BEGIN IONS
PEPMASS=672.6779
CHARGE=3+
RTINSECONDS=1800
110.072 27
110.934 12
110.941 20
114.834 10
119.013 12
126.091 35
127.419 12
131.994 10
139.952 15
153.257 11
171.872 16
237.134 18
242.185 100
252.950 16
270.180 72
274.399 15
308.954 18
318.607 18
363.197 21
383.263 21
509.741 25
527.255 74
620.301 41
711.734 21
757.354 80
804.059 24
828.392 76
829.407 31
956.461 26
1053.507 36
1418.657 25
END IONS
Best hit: [+42.0106]-KVLQHVSEPQAHQESTR (secure)
PTMs: acetylation on the N-terminus
Cleavages seen: 8 of 16
Protein: Sperm acrosome-associated protein 9 (SPACA9, Q96E40)
Residues: 161-177
Organism: Homo sapiens
Residues whose order the peaks leave open: K1-V2, Q4-E8, Q13-E14, S15-R17
Fragment assignments: 110.072 = immonium H; 237.134 = int. HV; 242.185 = a2; 270.180 = b2; 363.197 = y3; 383.263 = b3; 527.255 = y9^2; 620.301 = y5; 757.354 = y6; 828.392 = y7; 956.461 = y8; 1053.507 = y9

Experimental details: The sample originates from Homo sapiens. Proteins were proteolysed with trypsin. Precursors were fragmented using HCD.